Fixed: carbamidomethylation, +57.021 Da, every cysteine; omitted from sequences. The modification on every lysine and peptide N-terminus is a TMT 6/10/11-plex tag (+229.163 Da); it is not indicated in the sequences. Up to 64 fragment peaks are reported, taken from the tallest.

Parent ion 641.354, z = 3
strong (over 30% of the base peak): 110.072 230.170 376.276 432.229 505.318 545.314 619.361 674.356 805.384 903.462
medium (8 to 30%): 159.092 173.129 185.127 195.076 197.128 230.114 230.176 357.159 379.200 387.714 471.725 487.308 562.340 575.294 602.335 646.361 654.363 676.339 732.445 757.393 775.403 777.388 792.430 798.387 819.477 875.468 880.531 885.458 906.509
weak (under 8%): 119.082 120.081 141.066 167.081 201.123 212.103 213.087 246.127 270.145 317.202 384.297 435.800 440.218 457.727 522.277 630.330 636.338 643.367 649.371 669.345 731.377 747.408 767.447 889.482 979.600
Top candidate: SDLETQISSLNEK - 99%
Backbone bonds with an ion: 12 of 12
Precursor neutral mass: 1921.040 Da
Annotated peaks: y1 at 376.276 | y2 at 505.318 | y3 at 619.361 | y4 at 732.445 | y5 at 819.477 | y6 at 906.509 | b1 at 317.202 | b2 at 432.229 | b3 at 545.314 | b4 at 674.356 | b5 at 775.403 | b6 at 903.462 | y2-H2O at 487.308 | y3-NH3 at 602.335 | y6-NH3 at 889.482 | b5-H2O at 757.393 | b6-H2O at 885.458 | a4 at 646.361 | a5 at 747.408 | a6 at 875.468 | internal IS-CO at 173.129 | internal IS at 201.123 | internal TQ-H2O at 212.103 | internal TQ at 230.114 | tag ion at 230.170

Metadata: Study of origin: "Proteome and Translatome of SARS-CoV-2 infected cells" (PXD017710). organism=Homo sapiens. Sample details: run type: fraction series; material: cells; fraction: 3. Proteins were subjected to digestion with trypsin. The instrument in this experiment was Q Exactive HF; ions were fragmented by HCD.